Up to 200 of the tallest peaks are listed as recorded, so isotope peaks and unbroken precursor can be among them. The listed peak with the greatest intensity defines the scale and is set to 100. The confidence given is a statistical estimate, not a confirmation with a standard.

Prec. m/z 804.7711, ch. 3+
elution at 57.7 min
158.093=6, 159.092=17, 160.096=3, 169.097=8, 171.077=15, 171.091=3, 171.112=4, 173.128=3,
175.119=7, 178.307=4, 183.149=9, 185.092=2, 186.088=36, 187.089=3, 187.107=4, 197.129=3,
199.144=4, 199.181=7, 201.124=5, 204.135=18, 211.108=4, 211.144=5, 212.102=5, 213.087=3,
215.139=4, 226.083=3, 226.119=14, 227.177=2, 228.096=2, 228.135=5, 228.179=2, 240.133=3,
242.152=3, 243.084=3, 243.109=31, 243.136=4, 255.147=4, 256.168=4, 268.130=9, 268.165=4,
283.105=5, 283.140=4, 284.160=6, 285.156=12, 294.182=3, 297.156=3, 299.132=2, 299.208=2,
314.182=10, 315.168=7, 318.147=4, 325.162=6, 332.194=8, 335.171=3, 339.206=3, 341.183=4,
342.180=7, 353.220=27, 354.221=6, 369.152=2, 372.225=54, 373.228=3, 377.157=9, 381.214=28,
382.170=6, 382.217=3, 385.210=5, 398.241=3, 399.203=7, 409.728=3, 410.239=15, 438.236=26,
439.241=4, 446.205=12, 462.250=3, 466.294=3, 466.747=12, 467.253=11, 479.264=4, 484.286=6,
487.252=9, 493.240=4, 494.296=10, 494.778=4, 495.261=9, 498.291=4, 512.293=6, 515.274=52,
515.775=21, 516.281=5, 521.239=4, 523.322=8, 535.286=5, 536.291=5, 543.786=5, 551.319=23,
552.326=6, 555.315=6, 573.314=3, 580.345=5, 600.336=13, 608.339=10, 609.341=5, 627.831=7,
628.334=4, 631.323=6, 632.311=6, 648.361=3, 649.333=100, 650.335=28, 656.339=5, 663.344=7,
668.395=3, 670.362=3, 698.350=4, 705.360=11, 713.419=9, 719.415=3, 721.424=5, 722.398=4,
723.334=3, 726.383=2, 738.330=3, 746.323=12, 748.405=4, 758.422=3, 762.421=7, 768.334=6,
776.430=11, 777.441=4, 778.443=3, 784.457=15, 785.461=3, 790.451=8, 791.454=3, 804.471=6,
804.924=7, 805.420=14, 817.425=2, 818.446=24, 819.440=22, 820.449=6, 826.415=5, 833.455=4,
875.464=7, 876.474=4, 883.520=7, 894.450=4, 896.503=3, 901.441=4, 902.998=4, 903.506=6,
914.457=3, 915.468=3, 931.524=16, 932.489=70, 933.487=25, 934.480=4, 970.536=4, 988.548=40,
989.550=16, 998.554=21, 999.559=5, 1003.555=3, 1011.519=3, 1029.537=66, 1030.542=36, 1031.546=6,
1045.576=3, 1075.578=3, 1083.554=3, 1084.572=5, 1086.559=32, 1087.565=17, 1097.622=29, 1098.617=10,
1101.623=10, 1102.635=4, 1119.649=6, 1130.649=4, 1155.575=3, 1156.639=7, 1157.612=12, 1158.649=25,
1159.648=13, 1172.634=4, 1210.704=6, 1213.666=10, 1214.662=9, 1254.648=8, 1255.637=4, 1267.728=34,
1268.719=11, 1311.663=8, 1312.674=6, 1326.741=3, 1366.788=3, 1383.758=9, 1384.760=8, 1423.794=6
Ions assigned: 204.135 y2 +GK, 332.194 y3 +Q, 479.264 y4 +F, 240.133 y4^2, 536.291 y5 +G, 649.333 y6 +P[Oxidation], 762.421 y7 +L, 932.489 y9 +P[Oxidation]G, 466.747 y9^2, 1029.537 y10 +P, 515.274 y10^2, 1086.559 y11 +G, 543.786 y11^2, 1157.612 y12 +A, 1254.648 y13 +P, 627.831 y13^2, 1311.663 y14 +G, 656.339 y14^2, 902.998 y19^2, 171.112 b2 +GL, 284.160 b3 +P[Oxidation], 341.183 b4 +G, 438.236 b5 +P, 551.319 b6 +I, 608.339 b7 +G, 818.446 b9 +PP[Oxidation], 875.464 b10 +G, 988.548 b11 +L, 1101.623 b12 +L, 1158.649 b13 +G, 1326.741 b15 +PA, 1383.758 b16 +G, 187.107 y2-NH3, 314.182 y3-H2O, 315.168 y3-NH3, 632.311 y6-NH3, 970.536 b11-H2O, 256.168 a3, 410.239 a5, 523.322 a6, 580.345 a7, 790.451 a9, 158.093 int. QG-CO, 169.097 int. PA, 171.077 int. P[Oxidation]G, 183.149 int. PI-CO, 186.088 int. QG, 199.181 int. LL-CO, 211.108 int. PP[Oxidation], 211.144 int. PI, 226.119 int. GPA, 227.177 int. LL, 268.130 int. P[Oxidation]GP, 268.165 int. GPI, 283.140 int. GPAG, 318.147 int. P[Oxidation]GF, 339.206 int. LGPA, 381.214 int. LP[Oxidation]GP, 446.205 int. P[Oxidation]GFQ, 493.240 int. PAGPP[Oxidation]G, 494.296 int. PP[Oxidation]GLL, 535.286 int. P[Oxidation]GPIGP, 187.089 int. QG 13C, 382.217 int. LP[Oxidation]GP 13C, 439.241 b5 13C, 467.253 y9^2 13C, 515.775 y10^2 13C, 516.281 y10^2 13C2, 552.326 b6 13C, 609.341 b7 13C, 628.334 y13^2 13C, 650.335 y6 13C, 791.454 a9 13C, 876.474 b10 13C, 903.506 y19^2 13C, 933.487 y9 13C, 989.550 b11 13C, 1030.542 y10 13C, 1031.546 y10 13C2, 1087.565 y11 13C, 1102.635 b12 13C, 1159.648 b13 13C, 1312.674 y14 13C, 1384.760 b16 13C
Suggested sequence: GLP[Oxidation]GPIGPP[Oxidation]GLLGPAGPP[Oxidation]GLP[Oxidation]GFQGK, probability 65%
Observed mass: 2411.291 Da

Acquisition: Sample conditions: organism: Pseudodiploria strigosa; material: coral nubbin (tissue with skeleton). Digestion was done with trypsin. These spectra were measured on Orbitrap Fusion Lumos.